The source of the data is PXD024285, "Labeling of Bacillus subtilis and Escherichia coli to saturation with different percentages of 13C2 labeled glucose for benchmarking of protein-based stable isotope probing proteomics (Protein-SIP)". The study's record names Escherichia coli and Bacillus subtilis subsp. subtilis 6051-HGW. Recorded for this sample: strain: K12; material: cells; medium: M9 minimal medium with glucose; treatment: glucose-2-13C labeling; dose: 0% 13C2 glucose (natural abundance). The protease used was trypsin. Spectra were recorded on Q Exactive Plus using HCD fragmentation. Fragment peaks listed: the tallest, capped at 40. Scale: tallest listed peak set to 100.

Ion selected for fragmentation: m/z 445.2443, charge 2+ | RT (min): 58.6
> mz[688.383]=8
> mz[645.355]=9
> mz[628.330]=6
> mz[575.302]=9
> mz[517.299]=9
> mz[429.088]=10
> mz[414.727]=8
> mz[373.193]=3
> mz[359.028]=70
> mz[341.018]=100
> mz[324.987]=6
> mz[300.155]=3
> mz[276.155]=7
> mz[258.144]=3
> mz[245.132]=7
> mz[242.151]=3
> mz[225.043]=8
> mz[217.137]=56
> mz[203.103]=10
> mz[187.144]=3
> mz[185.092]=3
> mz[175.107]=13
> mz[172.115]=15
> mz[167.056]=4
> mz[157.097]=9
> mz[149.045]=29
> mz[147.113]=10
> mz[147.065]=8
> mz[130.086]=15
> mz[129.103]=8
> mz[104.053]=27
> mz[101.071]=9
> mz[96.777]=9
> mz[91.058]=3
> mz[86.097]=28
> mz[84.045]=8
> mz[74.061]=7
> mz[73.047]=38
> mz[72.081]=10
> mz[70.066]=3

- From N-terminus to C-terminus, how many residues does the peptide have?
  It has 7 residues.

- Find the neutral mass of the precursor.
  888.474 Da, where the mass equals 2 times (m/z − 1.00728).

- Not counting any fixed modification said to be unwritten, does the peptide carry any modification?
  None to report.

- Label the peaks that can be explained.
  217.137 -> a2; 86.097 -> immonium L/I; 104.053 -> immonium M; 130.086 -> y1-NH3; 147.113 -> y1; 101.071 -> immonium Q; 517.299 -> y4; 645.355 -> y5; 84.045 -> immonium E-H2O; 129.103 -> y1-H2O; 245.132 -> b2; 276.155 -> y2; 628.330 -> y5-NH3; 258.144 -> y2-H2O; 373.193 -> b3

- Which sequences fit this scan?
  MLQLQEK
Probability correct: 0.98